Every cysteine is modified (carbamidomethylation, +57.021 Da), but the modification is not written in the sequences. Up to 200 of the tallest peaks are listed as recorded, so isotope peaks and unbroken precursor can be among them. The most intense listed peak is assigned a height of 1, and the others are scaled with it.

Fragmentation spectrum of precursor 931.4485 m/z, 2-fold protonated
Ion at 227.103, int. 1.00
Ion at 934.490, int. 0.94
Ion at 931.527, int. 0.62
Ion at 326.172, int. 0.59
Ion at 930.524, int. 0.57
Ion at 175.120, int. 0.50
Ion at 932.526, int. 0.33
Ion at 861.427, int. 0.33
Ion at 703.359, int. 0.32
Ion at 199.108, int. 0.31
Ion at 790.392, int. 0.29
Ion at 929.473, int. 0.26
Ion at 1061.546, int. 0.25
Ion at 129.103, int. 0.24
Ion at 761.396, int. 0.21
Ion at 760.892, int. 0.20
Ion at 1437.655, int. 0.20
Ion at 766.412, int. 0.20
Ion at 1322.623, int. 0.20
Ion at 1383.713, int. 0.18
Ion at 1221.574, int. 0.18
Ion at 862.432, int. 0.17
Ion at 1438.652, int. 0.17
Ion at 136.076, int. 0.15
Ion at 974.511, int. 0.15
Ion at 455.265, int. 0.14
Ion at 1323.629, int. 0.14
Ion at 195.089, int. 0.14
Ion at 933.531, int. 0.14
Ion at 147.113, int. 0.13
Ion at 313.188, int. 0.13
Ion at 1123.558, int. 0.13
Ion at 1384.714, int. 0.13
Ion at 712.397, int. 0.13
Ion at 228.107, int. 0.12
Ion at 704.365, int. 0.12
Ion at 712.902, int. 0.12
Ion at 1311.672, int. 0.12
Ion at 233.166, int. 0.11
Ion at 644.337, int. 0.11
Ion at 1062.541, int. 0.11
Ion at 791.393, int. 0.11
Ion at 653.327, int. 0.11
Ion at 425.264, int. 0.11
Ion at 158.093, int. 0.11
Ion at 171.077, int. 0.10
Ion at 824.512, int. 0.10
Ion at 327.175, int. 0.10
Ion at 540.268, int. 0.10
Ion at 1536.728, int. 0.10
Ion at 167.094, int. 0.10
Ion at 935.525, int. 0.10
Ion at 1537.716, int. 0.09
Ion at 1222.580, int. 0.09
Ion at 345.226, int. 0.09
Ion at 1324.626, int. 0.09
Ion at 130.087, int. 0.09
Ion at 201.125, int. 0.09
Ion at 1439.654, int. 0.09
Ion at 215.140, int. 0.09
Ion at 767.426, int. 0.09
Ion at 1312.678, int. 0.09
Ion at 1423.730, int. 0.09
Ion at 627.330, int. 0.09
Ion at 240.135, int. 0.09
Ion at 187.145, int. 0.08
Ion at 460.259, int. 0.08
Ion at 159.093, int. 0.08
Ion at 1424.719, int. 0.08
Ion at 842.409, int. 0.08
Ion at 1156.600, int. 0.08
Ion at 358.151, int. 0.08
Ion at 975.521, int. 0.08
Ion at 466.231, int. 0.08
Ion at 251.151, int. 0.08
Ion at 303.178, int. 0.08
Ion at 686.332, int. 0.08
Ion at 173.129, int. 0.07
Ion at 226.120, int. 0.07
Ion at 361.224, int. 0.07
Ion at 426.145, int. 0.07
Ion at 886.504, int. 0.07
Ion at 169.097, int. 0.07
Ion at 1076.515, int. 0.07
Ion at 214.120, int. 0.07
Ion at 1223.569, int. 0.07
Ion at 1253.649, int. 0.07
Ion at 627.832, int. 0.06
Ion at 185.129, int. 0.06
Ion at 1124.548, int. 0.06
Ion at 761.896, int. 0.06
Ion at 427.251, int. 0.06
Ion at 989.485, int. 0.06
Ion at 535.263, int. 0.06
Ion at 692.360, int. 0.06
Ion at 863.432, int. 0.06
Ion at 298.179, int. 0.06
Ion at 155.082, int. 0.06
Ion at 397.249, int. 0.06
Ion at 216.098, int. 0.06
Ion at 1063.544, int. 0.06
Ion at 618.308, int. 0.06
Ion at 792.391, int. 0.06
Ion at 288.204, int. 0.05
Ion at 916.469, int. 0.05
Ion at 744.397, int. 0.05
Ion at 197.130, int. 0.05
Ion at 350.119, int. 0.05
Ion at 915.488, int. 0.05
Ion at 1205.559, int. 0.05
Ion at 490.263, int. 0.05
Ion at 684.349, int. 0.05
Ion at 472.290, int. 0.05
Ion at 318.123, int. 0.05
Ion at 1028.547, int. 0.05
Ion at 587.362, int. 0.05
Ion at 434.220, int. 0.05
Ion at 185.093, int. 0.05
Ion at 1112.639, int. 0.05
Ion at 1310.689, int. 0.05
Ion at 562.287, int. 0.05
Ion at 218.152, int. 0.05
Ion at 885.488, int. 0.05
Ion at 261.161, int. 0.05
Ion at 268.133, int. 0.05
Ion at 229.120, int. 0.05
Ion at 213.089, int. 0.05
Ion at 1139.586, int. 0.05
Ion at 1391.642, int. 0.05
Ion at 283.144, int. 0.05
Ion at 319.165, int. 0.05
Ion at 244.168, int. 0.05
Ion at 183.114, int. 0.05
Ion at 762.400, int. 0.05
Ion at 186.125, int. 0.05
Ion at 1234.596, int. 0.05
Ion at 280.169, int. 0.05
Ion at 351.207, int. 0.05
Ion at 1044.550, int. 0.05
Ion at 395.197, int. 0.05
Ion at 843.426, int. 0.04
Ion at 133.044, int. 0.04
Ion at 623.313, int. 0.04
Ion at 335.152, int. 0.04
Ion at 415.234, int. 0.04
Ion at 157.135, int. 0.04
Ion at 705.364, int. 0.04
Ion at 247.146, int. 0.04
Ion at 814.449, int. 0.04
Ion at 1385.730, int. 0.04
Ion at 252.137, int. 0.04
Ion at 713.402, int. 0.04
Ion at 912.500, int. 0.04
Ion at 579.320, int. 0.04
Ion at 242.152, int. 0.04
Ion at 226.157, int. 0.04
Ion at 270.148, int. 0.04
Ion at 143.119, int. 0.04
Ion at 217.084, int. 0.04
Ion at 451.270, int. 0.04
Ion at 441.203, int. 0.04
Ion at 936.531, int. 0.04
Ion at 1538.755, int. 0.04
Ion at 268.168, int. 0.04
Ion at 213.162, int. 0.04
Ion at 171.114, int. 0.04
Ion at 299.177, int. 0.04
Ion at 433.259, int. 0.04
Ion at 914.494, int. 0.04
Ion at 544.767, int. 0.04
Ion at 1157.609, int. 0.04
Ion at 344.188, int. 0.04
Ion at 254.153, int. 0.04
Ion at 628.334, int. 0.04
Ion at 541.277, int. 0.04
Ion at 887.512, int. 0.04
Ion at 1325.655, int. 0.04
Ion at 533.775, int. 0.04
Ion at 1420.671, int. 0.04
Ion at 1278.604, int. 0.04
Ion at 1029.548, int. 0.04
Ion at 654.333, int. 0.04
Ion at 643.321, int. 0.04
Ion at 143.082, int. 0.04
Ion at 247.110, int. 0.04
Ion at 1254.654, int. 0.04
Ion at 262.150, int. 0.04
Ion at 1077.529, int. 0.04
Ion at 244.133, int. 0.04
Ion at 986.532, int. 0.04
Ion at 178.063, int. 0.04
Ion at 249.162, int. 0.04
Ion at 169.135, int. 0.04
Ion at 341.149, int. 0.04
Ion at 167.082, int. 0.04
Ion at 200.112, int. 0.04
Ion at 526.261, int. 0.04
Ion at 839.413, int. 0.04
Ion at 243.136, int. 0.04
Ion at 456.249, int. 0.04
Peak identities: y1 +R 175.120, y2 +C 335.152, y3 +V 434.220, y4 +T 535.263, y6 +PA 703.359, y7 +S 790.392, y8 +A 861.427, y9 +L 974.511, y10 +S 1061.546, y11 +C 1221.574, y12 +T 1322.623, y13 +D 1437.655, y14 +V 1536.728, b2 +PE 227.103, b3 +V 326.172, b5 +VD 540.268, y1-NH3 158.093, y2-NH3 318.123, y6-NH3 686.332, y8-H2O 843.426, a2 199.108, a3 298.179, internal-PAT-H2O 252.137, internal-PAT 270.148, imm. C(cam) 133.044, a2 13C 200.112, b2 13C 228.107, b3 13C 327.175, b5 13C 541.277, y6 13C 704.365, y6 13C2 705.364, y7 13C 791.393, y7 13C2 792.391, y8 13C 862.432, y8 13C2 863.432, y9 13C 975.521, y10 13C 1062.541, y10 13C2 1063.544, y11 13C 1222.580, y12 13C 1323.629, y12 13C2 1324.626, y13 13C 1438.652, y13 13C2 1439.654
Proposed peptide: PEVVDTCSLASPATVCR
Certainty: near certain
Chemical formula: C76H128N22O28S2
Bond coverage: 14 of 16
Protein: Leukotriene A-4 hydrolase (LTA4H, P19602)
Observed mass: 1860.882 Da

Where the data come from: Species in the dataset: Rattus norvegicus and Cavia porcellus. Sample details: run type: fraction series; material: cochlea (whole tissue); health: healthy; extract: SDS-PAGE in-gel trypsin digest; fraction: gel slice 4. The peptides result from digestion with trypsin. Setup: Q Exactive, HCD.